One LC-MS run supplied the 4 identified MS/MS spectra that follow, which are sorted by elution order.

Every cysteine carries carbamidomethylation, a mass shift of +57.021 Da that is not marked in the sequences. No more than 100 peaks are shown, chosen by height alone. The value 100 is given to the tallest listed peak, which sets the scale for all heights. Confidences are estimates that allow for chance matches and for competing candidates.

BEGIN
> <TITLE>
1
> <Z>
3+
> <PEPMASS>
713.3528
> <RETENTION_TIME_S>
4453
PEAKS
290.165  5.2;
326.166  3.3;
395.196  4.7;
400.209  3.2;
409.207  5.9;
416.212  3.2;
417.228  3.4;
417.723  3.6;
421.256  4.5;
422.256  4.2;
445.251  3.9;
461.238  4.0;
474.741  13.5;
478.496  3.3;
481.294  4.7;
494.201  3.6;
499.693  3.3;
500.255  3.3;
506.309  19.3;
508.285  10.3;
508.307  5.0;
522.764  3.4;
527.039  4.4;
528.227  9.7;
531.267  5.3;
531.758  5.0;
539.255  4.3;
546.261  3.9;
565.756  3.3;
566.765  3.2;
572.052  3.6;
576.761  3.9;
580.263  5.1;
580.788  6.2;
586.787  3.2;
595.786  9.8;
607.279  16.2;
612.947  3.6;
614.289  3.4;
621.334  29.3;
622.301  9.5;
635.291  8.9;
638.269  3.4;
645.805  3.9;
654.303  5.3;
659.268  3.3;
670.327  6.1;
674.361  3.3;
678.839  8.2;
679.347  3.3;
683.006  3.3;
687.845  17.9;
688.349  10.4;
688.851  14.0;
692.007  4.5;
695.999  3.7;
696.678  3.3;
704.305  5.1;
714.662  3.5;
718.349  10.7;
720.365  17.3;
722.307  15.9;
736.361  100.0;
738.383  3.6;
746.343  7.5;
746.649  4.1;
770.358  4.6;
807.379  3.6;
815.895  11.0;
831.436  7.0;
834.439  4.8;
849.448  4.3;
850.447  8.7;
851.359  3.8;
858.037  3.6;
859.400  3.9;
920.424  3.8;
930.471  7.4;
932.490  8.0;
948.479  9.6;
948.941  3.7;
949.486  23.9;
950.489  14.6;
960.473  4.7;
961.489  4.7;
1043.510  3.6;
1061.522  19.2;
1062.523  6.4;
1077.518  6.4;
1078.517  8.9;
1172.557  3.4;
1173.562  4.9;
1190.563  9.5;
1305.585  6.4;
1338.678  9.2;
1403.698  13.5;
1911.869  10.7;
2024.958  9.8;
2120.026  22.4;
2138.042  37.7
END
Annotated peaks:
| m/z | ion |
|---|---|
| 508.307 | y4 |
| 417.228 | y7 2+ +MPP |
| 948.479 | y8 +D |
| 474.741 | y8 2+ |
| 531.758 | y9 2+ +N |
| 654.303 | y11 2+ +MN |
| 960.473 | y16 2+ |
| 831.436 | b7 |
| 416.212 | b7 2+ |
| 1190.563 | b10 +MNN |
| 595.786 | b10 2+ |
| 1305.585 | b11 +D |
| 930.471 | y8-H2O |
| 522.764 | y9-H2O 2+ |
| 580.263 | y10-NH3 2+ |
| 645.805 | y11-NH3 2+ |
| 1172.557 | b10-H2O |
| 1173.562 | b10-NH3 |
| 586.787 | b10-H2O 2+ |
Proposed peptides:
#1 MSIRITEMNNDMPPLTFK: 0.90
Modifications: none; Elemental formula: C92H152N24O28S3; Matched intensity: 14%; Bonds covered: 6 of 17; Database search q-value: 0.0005

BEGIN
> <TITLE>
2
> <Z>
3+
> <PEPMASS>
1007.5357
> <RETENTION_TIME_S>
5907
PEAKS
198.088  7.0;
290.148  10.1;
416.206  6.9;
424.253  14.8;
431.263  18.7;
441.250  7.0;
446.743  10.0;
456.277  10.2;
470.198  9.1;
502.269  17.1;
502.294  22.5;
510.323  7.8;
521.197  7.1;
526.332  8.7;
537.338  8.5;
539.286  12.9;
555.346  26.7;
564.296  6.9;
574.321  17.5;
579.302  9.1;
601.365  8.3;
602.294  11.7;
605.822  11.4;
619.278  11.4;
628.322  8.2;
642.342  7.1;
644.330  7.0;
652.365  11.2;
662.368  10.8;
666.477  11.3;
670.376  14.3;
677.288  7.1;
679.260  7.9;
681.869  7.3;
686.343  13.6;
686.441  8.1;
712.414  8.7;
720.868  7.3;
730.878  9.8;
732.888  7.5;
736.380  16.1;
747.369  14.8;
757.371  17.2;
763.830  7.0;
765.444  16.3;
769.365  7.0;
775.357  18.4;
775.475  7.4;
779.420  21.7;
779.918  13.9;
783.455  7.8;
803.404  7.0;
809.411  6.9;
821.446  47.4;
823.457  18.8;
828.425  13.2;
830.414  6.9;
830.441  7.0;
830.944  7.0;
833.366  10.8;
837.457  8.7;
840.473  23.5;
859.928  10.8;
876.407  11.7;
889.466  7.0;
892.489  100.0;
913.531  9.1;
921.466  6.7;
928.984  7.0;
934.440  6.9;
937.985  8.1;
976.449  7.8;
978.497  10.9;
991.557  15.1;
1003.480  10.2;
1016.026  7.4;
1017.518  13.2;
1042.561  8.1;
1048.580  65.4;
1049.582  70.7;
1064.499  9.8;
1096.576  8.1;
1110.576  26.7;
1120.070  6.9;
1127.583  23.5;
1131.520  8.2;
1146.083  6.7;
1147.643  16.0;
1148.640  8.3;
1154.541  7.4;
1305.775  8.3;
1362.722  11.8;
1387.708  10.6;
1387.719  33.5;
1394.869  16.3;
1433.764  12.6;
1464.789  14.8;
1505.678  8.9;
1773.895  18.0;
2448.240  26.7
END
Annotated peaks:
| m/z | ion |
|---|---|
| 431.263 | y5 |
| 502.294 | y6 +A |
| 601.365 | y7 +V |
| 821.446 | y9 +GY |
| 892.489 | y10 +A |
| 446.743 | y10 2+ |
| 991.557 | y11 +V |
| 1048.580 | y12 +G |
| 1147.643 | y13 +V |
| 574.321 | y13 2+ |
| 1362.722 | y16 +GGT |
| 681.869 | y16 2+ |
| 456.277 | b5 |
| 555.346 | b6 +V |
| 670.376 | b7 +D |
| 783.455 | b8 +L |
| 840.473 | b9 +G |
| 1127.583 | b12 +TDA |
| 1387.719 | b14 +LM(ox) |
| 1110.576 | y25-H2O 2+ |
| 2448.240 | y27-H2O |
| 537.338 | b6-H2O |
| 652.365 | b7-H2O |
| 765.444 | b8-H2O |
| 1049.582 | y12 isotope |
| 1148.640 | y13 isotope |
Proposed peptides:
#1 AILSAVDLGTDALM(ox)AVTGGTVGVAGYVAGAGVK: 0.99
Modifications: oxidation on M14; Elemental formula: C132H222N34O44S; Matched intensity: 47%; Bonds covered: 16 of 32; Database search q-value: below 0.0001

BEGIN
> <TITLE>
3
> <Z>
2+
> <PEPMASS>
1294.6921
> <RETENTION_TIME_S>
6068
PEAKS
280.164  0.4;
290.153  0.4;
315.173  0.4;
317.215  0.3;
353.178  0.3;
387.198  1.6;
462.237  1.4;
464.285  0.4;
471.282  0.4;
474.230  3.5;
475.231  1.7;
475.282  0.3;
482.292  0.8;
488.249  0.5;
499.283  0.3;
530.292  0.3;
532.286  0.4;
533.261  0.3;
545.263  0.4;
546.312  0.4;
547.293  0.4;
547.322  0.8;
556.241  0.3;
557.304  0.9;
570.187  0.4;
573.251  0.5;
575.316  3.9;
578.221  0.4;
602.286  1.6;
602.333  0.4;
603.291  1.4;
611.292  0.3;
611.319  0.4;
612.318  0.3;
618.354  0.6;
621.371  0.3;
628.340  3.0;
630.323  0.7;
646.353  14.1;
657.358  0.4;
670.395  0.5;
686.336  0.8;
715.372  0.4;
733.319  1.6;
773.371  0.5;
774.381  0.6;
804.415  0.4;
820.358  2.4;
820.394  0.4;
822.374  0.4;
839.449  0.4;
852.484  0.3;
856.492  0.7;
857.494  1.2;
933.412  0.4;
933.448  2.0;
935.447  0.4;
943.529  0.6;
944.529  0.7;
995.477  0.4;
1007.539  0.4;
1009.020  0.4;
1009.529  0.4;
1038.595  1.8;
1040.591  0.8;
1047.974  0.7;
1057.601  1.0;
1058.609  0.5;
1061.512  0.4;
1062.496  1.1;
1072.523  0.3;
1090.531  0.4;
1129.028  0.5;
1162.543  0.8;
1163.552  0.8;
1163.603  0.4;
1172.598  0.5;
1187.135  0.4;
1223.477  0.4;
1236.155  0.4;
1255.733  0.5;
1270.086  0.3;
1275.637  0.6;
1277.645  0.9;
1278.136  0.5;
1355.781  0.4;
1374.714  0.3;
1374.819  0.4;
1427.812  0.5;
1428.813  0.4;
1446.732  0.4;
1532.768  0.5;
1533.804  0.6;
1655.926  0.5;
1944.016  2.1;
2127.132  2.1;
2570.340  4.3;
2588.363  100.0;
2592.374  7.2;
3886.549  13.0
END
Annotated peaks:
| m/z | ion |
|---|---|
| 387.198 | y3 +PDR |
| 474.230 | y4 +S |
| 545.263 | y5 +A |
| 602.286 | y6 +G |
| 733.319 | y7 +M |
| 820.358 | y8 +S |
| 933.448 | y9 +L |
| 1061.512 | y10 +Q |
| 1162.543 | y11 +T |
| 1275.637 | y12 +L |
| 1374.714 | y13 +V |
| 1532.768 | y15 +SA |
| 1007.539 | y20 2+ |
| 2127.132 | y21 +L |
| 1187.135 | y23 2+ +VF |
| 462.237 | b4 |
| 575.316 | b5 +L |
| 646.353 | b6 +A |
| 856.492 | b8 +PI |
| 943.529 | b9 +S |
| 1655.926 | b16 |
| 557.304 | b5-H2O |
| 628.340 | b6-H2O |
| 1038.595 | b10-H2O |
| 547.322 | a5 |
| 618.354 | a6 |
| 2588.363 | parent |
| 475.231 | y4 isotope |
| 944.529 | b9 isotope |
| 1163.552 | y11 isotope |
Proposed peptides:
#1 TNVFLAPISISAVLTQLSMGASPDR: 0.90
Modifications: none; Elemental formula: C114H190N30O36S; Matched intensity: 72%; Bonds covered: 18 of 24; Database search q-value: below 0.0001

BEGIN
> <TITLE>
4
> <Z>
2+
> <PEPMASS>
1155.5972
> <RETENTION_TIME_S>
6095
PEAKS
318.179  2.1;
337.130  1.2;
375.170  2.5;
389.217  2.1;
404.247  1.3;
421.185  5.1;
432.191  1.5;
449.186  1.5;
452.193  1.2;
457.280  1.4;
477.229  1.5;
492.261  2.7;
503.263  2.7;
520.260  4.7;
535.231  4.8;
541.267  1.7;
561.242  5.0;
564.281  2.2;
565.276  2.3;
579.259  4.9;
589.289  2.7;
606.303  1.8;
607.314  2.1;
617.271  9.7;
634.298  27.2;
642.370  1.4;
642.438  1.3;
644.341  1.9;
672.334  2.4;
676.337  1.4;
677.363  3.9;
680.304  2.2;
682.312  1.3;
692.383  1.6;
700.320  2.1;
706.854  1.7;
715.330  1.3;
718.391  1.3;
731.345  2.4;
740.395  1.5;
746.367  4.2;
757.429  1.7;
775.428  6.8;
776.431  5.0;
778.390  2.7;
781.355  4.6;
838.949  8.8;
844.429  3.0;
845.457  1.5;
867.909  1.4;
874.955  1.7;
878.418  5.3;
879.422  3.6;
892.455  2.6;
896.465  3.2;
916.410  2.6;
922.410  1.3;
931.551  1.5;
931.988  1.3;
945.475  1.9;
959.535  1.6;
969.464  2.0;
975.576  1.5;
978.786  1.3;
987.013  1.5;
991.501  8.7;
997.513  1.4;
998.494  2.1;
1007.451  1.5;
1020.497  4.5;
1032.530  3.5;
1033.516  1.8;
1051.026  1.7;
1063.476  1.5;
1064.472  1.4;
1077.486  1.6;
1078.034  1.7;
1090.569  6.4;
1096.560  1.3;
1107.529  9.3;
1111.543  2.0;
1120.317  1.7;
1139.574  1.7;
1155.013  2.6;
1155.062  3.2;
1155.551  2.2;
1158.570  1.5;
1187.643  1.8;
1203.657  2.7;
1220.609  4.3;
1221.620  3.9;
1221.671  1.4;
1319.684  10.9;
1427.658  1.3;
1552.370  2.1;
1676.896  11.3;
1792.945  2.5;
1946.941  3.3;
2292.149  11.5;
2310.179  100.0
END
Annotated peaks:
| m/z | ion |
|---|---|
| 404.247 | y4 |
| 564.281 | y5 +C |
| 677.363 | y6 +L |
| 1020.497 | y9 +EDV |
| 1107.529 | y10 +S |
| 1220.609 | y11 +I |
| 1319.684 | y12 +V |
| 1676.896 | y15 +PFI |
| 838.949 | y15 2+ |
| 1032.530 | y19 2+ |
| 318.179 | b3 +VFA |
| 520.260 | b5 +MA |
| 634.298 | b6 +N |
| 731.345 | b7 +P |
| 878.418 | b8 +F |
| 991.501 | b9 +I |
| 1090.569 | b10 +V |
| 1203.657 | b11 +I |
| 617.271 | b6-NH3 |
| 492.261 | a5 |
| 606.303 | a6 |
| 2310.179 | parent |
| 421.185 | int. FAMA |
| 457.280 | int. PFIV |
| 879.422 | b8 isotope |
| 1221.620 | y11 isotope |
Proposed peptides:
#1 VFAMANPFIVISEDVLCSAVK: 0.99
Modifications: only the fixed ones; Elemental formula: C105H168N24O30S2; Matched intensity: 59%; Bonds covered: 13 of 20; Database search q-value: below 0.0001
Apparently also in the isolation window: EVCLGIDEFINQITTFGCPV [z=2] - y3 375.170, y4 432.191, y5 579.259, b6 672.334, y6 680.304, y7 781.355, b9 1063.476

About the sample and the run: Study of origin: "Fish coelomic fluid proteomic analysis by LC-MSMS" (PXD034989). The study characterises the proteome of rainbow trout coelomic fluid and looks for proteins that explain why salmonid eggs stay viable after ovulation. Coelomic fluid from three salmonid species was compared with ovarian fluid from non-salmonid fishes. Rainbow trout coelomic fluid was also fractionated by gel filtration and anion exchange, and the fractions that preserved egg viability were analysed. Proteolysis: trypsin. The experiment used timsTOF Pro as its mass spectrometer.